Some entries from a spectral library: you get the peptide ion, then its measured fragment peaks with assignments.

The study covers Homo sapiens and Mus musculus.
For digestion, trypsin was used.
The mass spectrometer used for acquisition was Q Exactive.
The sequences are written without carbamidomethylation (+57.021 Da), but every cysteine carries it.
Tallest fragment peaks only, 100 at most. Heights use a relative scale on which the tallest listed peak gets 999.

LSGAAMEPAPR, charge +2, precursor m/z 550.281
BEGIN PEAKS
84.045 ... 32 imm(E-H2O)
84.081 ... 195
86.097 ... 837 imm(L/I)
88.447 ... 27
91.058 ... 61
97.504 ... 54
101.071 ... 52
102.055 ... 32 imm(E)
104.053 ... 33 imm(M)
110.071 ... 85
112.087 ... 38 imm(R-NH3)
116.428 ... 28
120.081 ... 47
125.107 ... 54
125.745 ... 26
129.102 ... 221
136.076 ... 64
145.061 ... 52 internal-SG
147.113 ... 51
149.045 ... 50
155.119 ... 36
157.097 ... 35
159.111 ... 30
166.379 ... 28
167.055 ... 265
173.128 ... 205 a2
175.119 ... 93 y1
178.054 ... 38
183.112 ... 37 b2-H2O
185.165 ... 70
186.981 ... 29
200.103 ... 34 internal-GAA
201.122 ... 175 b2
216.098 ... 112 internal-SGA
220.633 ... 34
221.085 ... 231
225.042 ... 318
227.021 ... 42
227.139 ... 33
239.094 ... 999
240.134 ... 195 b3-H2O
255.145 ... 71 y2-NH3
255.368 ... 34
258.144 ... 136 b3
272.173 ... 35 y2
287.135 ... 100 internal-SGAA
295.102 ... 278
299.061 ... 315
301.139 ... 57
301.184 ... 79
313.114 ... 99
355.071 ... 70
369.122 ... 232
382.087 ... 31
440.260 ... 582 y4
444.759 ... 62
484.739 ... 37
493.763 ... 31
530.259 ... 30
569.305 ... 153 y5
667.850 ... 33
668.359 ... 37
700.341 ... 270 y6
771.379 ... 360 y7
842.414 ... 84 y8
888.511 ... 43
899.438 ... 396 y9
986.468 ... 246 y10
END PEAKS
Probability correct: 99%

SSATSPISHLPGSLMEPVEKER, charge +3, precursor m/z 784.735
BEGIN PEAKS
162.054 ... 44
171.112 ... 73
175.072 ... 87 b2
175.119 ... 201 y1
178.053 ... 102
183.149 ... 64
189.086 ... 57
201.123 ... 133
210.025 ... 191
215.083 ... 44
228.097 ... 224 b3-H2O
229.116 ... 48
242.112 ... 77 internal-PGS
246.107 ... 61 b3
251.151 ... 48
258.142 ... 53 internal-GSL
276.156 ... 48
291.030 ... 53
299.169 ... 58
300.154 ... 66
301.151 ... 63
306.946 ... 57
311.138 ... 62
317.129 ... 53
329.145 ... 104 b4-H2O
330.143 ... 70
331.509 ... 49
336.810 ... 48
338.183 ... 128 internal-ISH
342.692 ... 46
345.226 ... 59
347.156 ... 70 b4
374.172 ... 46 internal-LME
379.214 ... 229 y6++
382.037 ... 546
386.021 ... 50
416.179 ... 59 b5-H2O
426.013 ... 201
432.256 ... 61 y3
434.727 ... 81 y7-H2O++
435.235 ... 52 internal-PISH
458.204 ... 69
492.702 ... 56
520.323 ... 57
548.316 ... 94 internal-PISHL
557.267 ... 65
558.085 ... 51
561.304 ... 65 y4
575.281 ... 89
660.359 ... 88 y5
662.365 ... 349
671.367 ... 999
677.837 ... 63 y12-NH3++
686.352 ... 96 y12++
690.319 ... 126
727.898 ... 78
736.394 ... 79
749.372 ... 56
757.424 ... 548 y6
773.390 ... 95
778.727 ... 91 precursor-H2O+++
779.742 ... 97
790.418 ... 159
792.927 ... 72
842.457 ... 59
855.445 ... 81
860.432 ... 62
861.445 ... 64
877.455 ... 430
886.463 ... 178 y7
908.428 ... 70
921.488 ... 144
960.004 ... 218 y17++
972.015 ... 152
976.519 ... 402
1003.518 ... 208 y18++
1017.511 ... 137 y8
1054.046 ... 83 y19++
1075.583 ... 253
1076.604 ... 84
1090.063 ... 108
1205.606 ... 73
1222.659 ... 150
1341.727 ... 106
1371.699 ... 402 y12
1380.733 ... 65
END PEAKS
Probability correct: 99%

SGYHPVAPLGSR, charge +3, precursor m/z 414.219
BEGIN PEAKS
86.097 ... 102 imm(L/I)
91.058 ... 12
110.072 ... 94 imm(H)
120.081 ... 26
124.998 ... 14
129.102 ... 408
130.086 ... 45
131.081 ... 12
136.022 ... 12
136.075 ... 25 imm(Y)
145.061 ... 24 b2
147.112 ... 84
154.723 ... 12
158.093 ... 14 y1-NH3
169.133 ... 999
175.119 ... 57 y1
183.149 ... 29
187.384 ... 13
197.128 ... 294
199.181 ... 18
208.954 ... 17
213.648 ... 13
214.120 ... 15
238.118 ... 45
240.135 ... 25
242.186 ... 21
254.150 ... 30
258.144 ... 60
262.150 ... 31 y2
265.158 ... 89 y5++
276.155 ... 46
299.208 ... 41
307.158 ... 41
311.171 ... 45
319.172 ... 140 y3
327.201 ... 27
344.976 ... 43
356.228 ... 29
365.726 ... 60
383.699 ... 89
386.242 ... 22
396.259 ... 41
396.699 ... 18
404.249 ... 81
405.201 ... 17 b8++
417.190 ... 24 a4
424.258 ... 40
432.256 ... 114 y4
445.182 ... 53 b4
467.262 ... 33 y9++
471.261 ... 30
485.271 ... 156
503.285 ... 20
517.335 ... 16
526.275 ... 15
529.309 ... 102 y5
552.351 ... 23
574.359 ... 29
584.339 ... 55
600.345 ... 28 y6
613.365 ... 47
631.377 ... 908
641.300 ... 36 b6
681.394 ... 15
684.353 ... 14
699.401 ... 23
712.332 ... 91
712.440 ... 28
730.444 ... 383
796.468 ... 38 y8
871.587 ... 16
1082.465 ... 14
END PEAKS
Probability correct: 99%

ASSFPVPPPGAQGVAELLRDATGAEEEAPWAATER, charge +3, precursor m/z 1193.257
BEGIN PEAKS
245.127 ... 11 internal-FP
246.109 ... 25 b3
256.130 ... 16
268.165 ... 23
304.130 ... 11
314.150 ... 20 internal-GAQG
329.162 ... 14 internal-WAA
344.197 ... 12 internal-FPV
347.171 ... 52
355.196 ... 19
357.156 ... 13
365.181 ... 51 a4
375.165 ... 74 b4-H2O
393.177 ... 35 b4
413.219 ... 28
424.219 ... 19
429.214 ... 16
442.230 ... 15 y8-H2O++
444.224 ... 12 internal-RDAT
447.225 ... 26
454.210 ... 12
462.234 ... 14 a5
472.214 ... 37 b5-H2O
484.256 ... 25
490.228 ... 64 b5
543.292 ... 14
553.275 ... 27
561.302 ... 47 a6
571.286 ... 76 b6-H2O
589.297 ... 52 b6
830.420 ... 23 y7
901.453 ... 36 y8
932.462 ... 52
964.815 ... 171
980.468 ... 12
982.825 ... 12
991.836 ... 11
997.165 ... 803
1030.499 ... 13 y9
1043.514 ... 13 y19++
1111.557 ... 11 y32+++
1112.575 ... 10
1143.549 ... 14 y21++
1144.569 ... 10
1159.550 ... 21 y10
1221.610 ... 18 y23++
1285.625 ... 15 y24++
1321.654 ... 17
1349.683 ... 15 y26++
1398.191 ... 131 y27++
1399.662 ... 23
1401.741 ... 27
1416.649 ... 14 y13
1417.203 ... 11
1437.720 ... 10 y28-H2O++
1446.721 ... 125 y28++
1473.758 ... 11
1486.231 ... 14 y29-H2O++
1486.727 ... 49 y29-NH3++
1495.248 ... 999 y29++
1544.798 ... 48 y30++
1588.727 ... 47 y15
1593.312 ... 269 y31++
END PEAKS
Probability correct: 99%